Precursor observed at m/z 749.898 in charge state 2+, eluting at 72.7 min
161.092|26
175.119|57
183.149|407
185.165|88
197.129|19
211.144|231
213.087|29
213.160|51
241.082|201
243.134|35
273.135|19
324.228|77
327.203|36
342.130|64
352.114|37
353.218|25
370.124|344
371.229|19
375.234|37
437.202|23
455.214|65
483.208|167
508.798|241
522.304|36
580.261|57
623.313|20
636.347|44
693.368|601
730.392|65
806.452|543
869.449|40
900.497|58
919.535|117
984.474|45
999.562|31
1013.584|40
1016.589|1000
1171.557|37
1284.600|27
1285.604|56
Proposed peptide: (pyro)-QEELPIIGNFSLR [99%]
Elemental formula: C68H107N17O21; Monoisotopic mass: 1497.7827 Da; From protein: Trigger factor (tig, Q55511); Location: 82-94
Assigned peaks:
mz,ion
175.119,y1 +R
375.234,y3 +SL
522.304,y4 +F
636.347,y5 +N
693.368,y6 +G
806.452,y7 +I
919.535,y8 +I
1016.589,y9 +P
508.798,y9++
241.082,b2 +(pyro)-QE
370.124,b3 +E
483.208,b4 +L
580.261,b5 +P
999.562,y9-NH3
352.114,b3-H2O
213.087,a2
342.130,a3
455.214,a4
183.149,int(LP-CO)
211.144,int(LP)
243.134,int(EL)
324.228,int(LPI)
Likely co-fragmented peptide: LGLSLLGIPVLDRM, charge 2, m/z 748.95; its peaks: b4 371.229, y6 730.392, y8 900.497, y9 1013.584

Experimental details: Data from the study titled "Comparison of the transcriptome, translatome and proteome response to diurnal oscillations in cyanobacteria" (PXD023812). Organism: Synechocystis sp. PCC 6803 substr. GT-I. The sample: strain: PCC 6803 substrain GT-I; material: cells; medium: BG-11; setting: turbidostat photobioreactor, artificial day-night light regime, 7% CO2. Proteolysis was carried out with trypsin. Fragmentation by HCD; spectra measured on Q Exactive HF.